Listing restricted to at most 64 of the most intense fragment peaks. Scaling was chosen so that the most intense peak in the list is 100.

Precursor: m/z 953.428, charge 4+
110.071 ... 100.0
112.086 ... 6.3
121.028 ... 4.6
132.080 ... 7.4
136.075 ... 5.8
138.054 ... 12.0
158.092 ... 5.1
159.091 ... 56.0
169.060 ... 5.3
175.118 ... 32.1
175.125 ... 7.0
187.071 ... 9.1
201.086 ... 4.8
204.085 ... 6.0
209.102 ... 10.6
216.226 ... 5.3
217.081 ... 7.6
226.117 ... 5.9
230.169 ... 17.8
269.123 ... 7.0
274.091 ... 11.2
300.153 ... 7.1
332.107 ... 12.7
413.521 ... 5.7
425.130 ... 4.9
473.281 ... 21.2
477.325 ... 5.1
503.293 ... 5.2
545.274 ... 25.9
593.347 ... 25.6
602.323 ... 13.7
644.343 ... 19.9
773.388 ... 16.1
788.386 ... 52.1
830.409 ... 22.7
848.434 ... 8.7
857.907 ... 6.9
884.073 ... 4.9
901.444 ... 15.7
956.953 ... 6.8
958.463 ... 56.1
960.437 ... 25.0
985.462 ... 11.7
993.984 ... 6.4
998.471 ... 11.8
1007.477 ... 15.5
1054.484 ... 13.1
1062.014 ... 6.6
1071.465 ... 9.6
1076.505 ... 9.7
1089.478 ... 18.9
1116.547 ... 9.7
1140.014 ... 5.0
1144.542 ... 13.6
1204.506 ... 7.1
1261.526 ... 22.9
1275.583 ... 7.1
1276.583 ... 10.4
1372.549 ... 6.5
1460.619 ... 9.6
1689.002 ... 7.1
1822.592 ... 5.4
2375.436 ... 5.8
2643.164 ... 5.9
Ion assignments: immonium H = 110.071; b8 = 958.463; immonium W = 159.091; y7 = 788.386; y1 = 175.118; b3 = 545.274; y9 = 960.437; y12 = 1261.526; b6 = 830.409; y4 = 473.281; b4 = 644.343; y10 = 1089.478; cleaved tag = 230.169; b5 = 773.388; b7 = 901.444; b17++ = 1007.477; y5 = 602.323; b9 = 1144.542; b17-H2O++ = 998.471; HA internal = 209.102; b10 M+1 = 1276.583; a9 = 1116.547; y14 = 1460.619; y10-H2O = 1071.465; EG internal = 187.071; b10 = 1275.583; y11 = 1204.506; PTT internal = 300.153; b14++ = 857.907; b16++ = 956.953; y13-NH3 = 1372.549; immonium R-NH3 = 112.086; EG-H2O internal = 169.060; y1-NH3 = 158.092; AE internal = 201.086
Likeliest peptide: (tmt)-GEEVEGAGWMPGREPTTHAEAQGDEGDGEEGLQR
Estimated probability: 90%
Modifications: a TMT 6/10/11-plex tag on the N-terminus | Theoretical neutral mass: 3809.7026 Da | Backbone bonds with an ion: 20 of 33 | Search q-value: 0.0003 | Measured neutral mass: 3809.683 Da

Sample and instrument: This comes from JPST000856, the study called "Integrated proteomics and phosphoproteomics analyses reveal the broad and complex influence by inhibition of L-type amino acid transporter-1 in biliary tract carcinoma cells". The sample originates from Homo sapiens. Experimental condition: strain: KKU-100; material: biliary tract cancer cells; extract: whole proteome. Digested with trypsin. The measurements were made on Q Exactive.